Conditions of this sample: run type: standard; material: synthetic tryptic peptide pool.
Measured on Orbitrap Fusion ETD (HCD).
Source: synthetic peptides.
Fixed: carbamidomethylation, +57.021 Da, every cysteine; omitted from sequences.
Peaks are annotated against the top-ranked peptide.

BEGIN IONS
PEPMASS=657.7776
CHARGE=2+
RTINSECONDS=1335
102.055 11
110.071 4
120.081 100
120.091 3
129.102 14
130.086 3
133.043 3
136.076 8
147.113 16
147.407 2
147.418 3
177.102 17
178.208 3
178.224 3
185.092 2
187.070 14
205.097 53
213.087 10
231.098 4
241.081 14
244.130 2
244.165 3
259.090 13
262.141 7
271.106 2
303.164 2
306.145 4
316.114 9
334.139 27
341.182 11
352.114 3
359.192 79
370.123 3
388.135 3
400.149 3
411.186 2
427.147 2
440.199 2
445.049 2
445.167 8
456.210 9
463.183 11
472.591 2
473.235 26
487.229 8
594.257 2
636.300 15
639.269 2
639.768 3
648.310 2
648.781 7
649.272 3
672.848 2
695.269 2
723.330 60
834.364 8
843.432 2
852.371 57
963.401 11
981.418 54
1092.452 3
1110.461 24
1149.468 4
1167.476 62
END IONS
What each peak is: y1+ at 147.113, y2+ at 262.141, y3+ at 359.192, y4+ at 473.235, y5+ at 636.300, y6+ at 723.330, y7+ at 852.371, y8+ at 981.418, y9+ at 1110.461, y10+ at 1167.476, b2+ at 205.097, b3+ at 334.139, b4+ at 463.183, y1-H2O+ at 129.102, y1-NH3+ at 130.086, y2-H2O+ at 244.130, y3-H2O+ at 341.182, y4-NH3+ at 456.210, y7-H2O+ at 834.364, y8-H2O+ at 963.401, y9-H2O+ at 1092.452, y10-H2O+ at 1149.468, b4-H2O+ at 445.167, a2+ at 177.102, a3+ at 306.145, precursor-H2O++ at 648.781, precursor-NH3++ at 649.272, internal PD-CO at 185.092, internal GE at 187.070, internal PD at 213.087, internal EE-CO at 231.098, internal EE-H2O at 241.081, internal EE at 259.090, internal GEE at 316.114, internal EEE-H2O at 370.123, internal EEE at 388.135, immonium E at 102.055, immonium F at 120.081, immonium Y at 136.076
ID: FGEEESYNPDK
Confidence in the match: 0.99
Modified residues: none
Molecular formula: C57H79N13O23
Error: -0.4 ppm
Explained intensity: 92%
Cleavages seen: 10 of 10
Cleavage: one end was not made by the enzyme